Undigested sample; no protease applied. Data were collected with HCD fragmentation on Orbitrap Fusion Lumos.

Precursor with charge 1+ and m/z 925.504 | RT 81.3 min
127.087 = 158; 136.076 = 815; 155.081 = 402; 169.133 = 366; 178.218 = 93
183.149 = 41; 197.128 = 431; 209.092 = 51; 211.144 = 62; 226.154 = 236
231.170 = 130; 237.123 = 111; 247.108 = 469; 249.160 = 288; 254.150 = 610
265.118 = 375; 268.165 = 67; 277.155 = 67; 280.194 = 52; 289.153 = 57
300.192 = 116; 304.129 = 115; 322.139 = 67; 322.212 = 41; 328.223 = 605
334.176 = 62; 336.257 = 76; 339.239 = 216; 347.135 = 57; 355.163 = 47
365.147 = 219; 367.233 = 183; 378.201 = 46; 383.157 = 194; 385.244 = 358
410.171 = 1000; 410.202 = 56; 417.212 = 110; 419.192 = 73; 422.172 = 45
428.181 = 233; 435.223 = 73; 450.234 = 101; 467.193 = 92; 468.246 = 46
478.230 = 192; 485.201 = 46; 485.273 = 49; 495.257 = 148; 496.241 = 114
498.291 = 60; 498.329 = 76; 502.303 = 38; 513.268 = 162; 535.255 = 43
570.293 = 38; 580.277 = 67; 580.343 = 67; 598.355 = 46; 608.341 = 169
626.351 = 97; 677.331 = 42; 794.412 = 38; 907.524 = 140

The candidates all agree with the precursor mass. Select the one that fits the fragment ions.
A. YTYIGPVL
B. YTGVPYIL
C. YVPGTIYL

Candidate A. Matches (b and y ions) = 7 for A, 3 for B and 2 for C.

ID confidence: near certain, 99%
Ion assignments: 136.08 is Imm-Y; 231.17 is y2; 237.12 is a2; 254.15 is int GPV; 265.12 is b2; 268.17 is int IGP; 328.22 is y3; 334.18 is int YIG; 367.23 is y4-H2O; 378.20 is int TYI; 385.24 is y4; 428.18 is b3; 435.22 is int TYIG; 498.33 is y5; 580.28 is b5-H2O; 677.33 is b6-H2O; 794.41 is b7